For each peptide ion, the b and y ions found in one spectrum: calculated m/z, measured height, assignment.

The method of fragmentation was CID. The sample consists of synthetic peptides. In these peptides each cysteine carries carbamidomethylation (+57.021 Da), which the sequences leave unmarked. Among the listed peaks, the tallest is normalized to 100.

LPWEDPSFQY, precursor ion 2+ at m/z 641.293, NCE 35
182.081 4 = y(1)
211.144 3 = b(2)
310.140 32 = y(2)
397.223 7 = b(3)
457.208 10 = y(3)
526.266 18 = b(4)
544.240 6 = y(4)
641.293 2 = y(5)
738.346 7 = b(6)
756.320 6 = y(6)
825.378 46 = b(7)
885.362 3 = y(7)
972.446 75 = b(8)
1100.505 100 = b(9)

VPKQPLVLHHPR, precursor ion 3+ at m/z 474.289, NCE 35
175.119 15 = y(1)
197.128 7 = b(2)
205.119 3 = y(3)(2+)
227.145 3 = b(4)(2+)
272.172 17 = y(2)
273.648 13 = y(4)(2+)
325.223 8 = b(3)
330.190 8 = y(5)(2+)
332.213 5 = b(6)(2+)
379.725 5 = y(6)(2+)
409.231 100 = y(3)
436.267 10 = y(7)(2+)
438.289 7 = b(8)(2+)
453.282 17 = b(4)
484.793 42 = y(8)(2+)
506.819 13 = b(9)(2+)
546.290 37 = y(4)
548.822 43 = y(9)(2+)
550.335 12 = b(5)
575.348 12 = b(10)(2+)
612.870 38 = y(10)(2+)
623.875 3 = b(11)(2+)
659.374 12 = y(5)
661.396 43 = y(11)(2+)
663.419 8 = b(6)
758.442 7 = y(6)
762.487 7 = b(7)
875.571 3 = b(8)
968.579 3 = y(8)

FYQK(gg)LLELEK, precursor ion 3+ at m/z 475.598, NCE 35
147.113 3 = y(1)
259.645 2 = y(4)(2+)
276.155 3 = y(2)
311.139 14 = b(2)
316.187 16 = y(5)(2+)
341.171 10 = b(4)(2+)
372.729 6 = y(6)(2+)
389.239 80 = y(3)
397.713 47 = b(5)(2+)
439.198 16 = b(3)
454.255 66 = b(6)(2+)
493.798 13 = y(7)(2+)
518.282 100 = y(4)
557.827 32 = y(8)(2+)
575.319 4 = b(8)(2+)
631.366 97 = y(5)
639.840 16 = b(9)(2+)
681.336 7 = b(4)
744.450 14 = y(6)
794.420 21 = b(5)
907.504 3 = b(6)

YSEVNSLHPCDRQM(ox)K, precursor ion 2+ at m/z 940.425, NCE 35
380.145 5 = b(3)
514.246 23 = b(9)(2+)
544.242 5 = y(8)(2+)
578.308 36 = y(4)
644.300 9 = y(10)(2+)
680.289 5 = b(6)
729.825 9 = b(12)(2+)
750.856 9 = y(12)(2+)
793.373 14 = b(7)
815.377 5 = y(13)(2+)
853.365 5 = y(6)
858.893 9 = y(14)(2+)
867.372 23 = b(14)(2+)
930.432 100 = b(8)
950.418 73 = y(7)
1087.477 50 = y(8)
1200.561 9 = y(9)
1287.593 9 = y(10)
1302.542 50 = b(11)

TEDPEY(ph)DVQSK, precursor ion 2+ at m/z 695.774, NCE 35
231.098 13 = b(2)
234.145 4 = y(2)
288.653 2 = y(5)(2+)
346.124 30 = b(3)
362.203 4 = y(3)
443.177 3 = b(4)
461.272 7 = y(4)
474.689 5 = y(7)(2+)
523.216 92 = y(8)(2+)
572.220 5 = b(5)
576.299 10 = y(5)
580.729 98 = y(9)(2+)
645.250 3 = y(10)(2+)
815.250 6 = b(6)
819.328 13 = y(6)
930.276 9 = b(7)
948.371 12 = y(7)
1029.345 7 = b(8)
1045.424 100 = y(8)
1157.403 5 = b(9)
1160.451 61 = y(9)
1244.435 3 = b(10)

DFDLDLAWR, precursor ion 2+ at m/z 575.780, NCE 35
175.119 9 = y(1)
263.103 25 = b(2)
273.163 2 = y(4)(2+)
330.677 4 = y(5)(2+)
361.198 65 = y(2)
378.130 58 = b(3)
387.219 48 = y(6)(2+)
432.235 54 = y(3)
444.732 13 = y(7)(2+)
491.214 48 = b(4)
518.267 17 = y(8)(2+)
545.319 42 = y(4)
606.241 20 = b(5)
660.346 100 = y(5)
719.325 33 = b(6)
773.430 45 = y(6)
790.362 55 = b(7)
888.457 92 = y(7)
976.441 18 = b(8)

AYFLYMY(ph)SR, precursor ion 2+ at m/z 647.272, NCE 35
235.108 11 = b(2)
262.151 7 = y(2)
318.614 2 = y(4)(2+)
382.176 43 = b(3)
400.146 2 = y(5)(2+)
495.260 40 = b(4)
505.181 38 = y(3)
530.222 43 = y(7)(2+)
611.754 13 = y(8)(2+)
636.221 56 = y(4)
658.324 18 = b(5)
789.364 24 = b(6)
799.284 100 = y(5)
912.369 29 = y(6)
1032.394 9 = b(7)
1059.437 22 = y(7)
1119.426 6 = b(8)

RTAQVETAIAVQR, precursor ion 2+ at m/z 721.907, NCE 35
303.178 8 = y(2)
329.193 5 = b(3)
393.709 5 = b(7)(2+)
402.246 8 = y(3)
429.227 13 = b(8)(2+)
457.252 18 = b(4)
473.283 18 = y(4)
485.769 13 = b(9)(2+)
521.288 10 = b(10)(2+)
556.320 15 = b(5)
557.814 5 = y(10)(2+)
586.367 13 = y(5)
657.404 38 = y(6)
685.363 69 = b(6)
758.452 100 = y(7)
786.410 10 = b(7)
857.448 59 = b(8)
887.495 44 = y(8)
970.532 64 = b(9)
986.563 33 = y(9)
1041.569 82 = b(10)
1114.621 13 = y(10)
1140.637 69 = b(11)
1185.659 44 = y(11)
1268.696 87 = b(12)
1286.706 62 = y(12)

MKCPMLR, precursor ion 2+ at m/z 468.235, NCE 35
175.119 2 = y(1)
260.143 19 = b(2)
288.203 1 = y(2)
338.667 3 = y(5)(2+)
402.715 14 = y(6)(2+)
419.243 2 = y(3)
420.173 30 = b(3)
516.296 53 = y(4)
517.226 13 = b(4)
676.327 100 = y(5)
761.351 2 = b(6)
804.422 5 = y(6)

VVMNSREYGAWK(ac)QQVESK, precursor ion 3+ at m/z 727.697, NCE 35
234.145 6 = y(2)
359.690 1 = y(6)(2+)
363.187 8 = y(3)
408.705 1 = b(7)(2+)
444.228 6 = b(4)
462.256 7 = y(4)
490.237 2 = b(8)(2+)
518.748 2 = b(9)(2+)
531.260 2 = b(5)
537.783 18 = y(8)(2+)
554.266 4 = b(10)(2+)
573.301 8 = y(9)(2+)
590.314 10 = y(5)
601.812 4 = y(10)(2+)
647.306 10 = b(11)(2+)
683.344 16 = y(11)(2+)
687.361 5 = b(6)
718.373 64 = y(6)
732.359 2 = b(12)(2+)
747.865 1 = y(12)(2+)
796.388 12 = b(13)(2+)
816.403 5 = b(7)
825.915 3 = y(13)(2+)
860.417 14 = b(14)(2+)
869.431 6 = y(14)(2+)
888.479 16 = y(7)
909.951 41 = b(15)(2+)
926.453 18 = y(15)(2+)
974.473 34 = b(16)(2+)
979.467 6 = b(8)
991.973 100 = y(16)(2+)
1017.989 13 = b(17)(2+)
1036.488 5 = b(9)
1041.507 4 = y(17)(2+)
1074.558 8 = y(8)
1107.525 16 = b(10)
1145.595 2 = y(9)
1202.616 3 = y(10)
1293.604 4 = b(11)
1463.710 2 = b(12)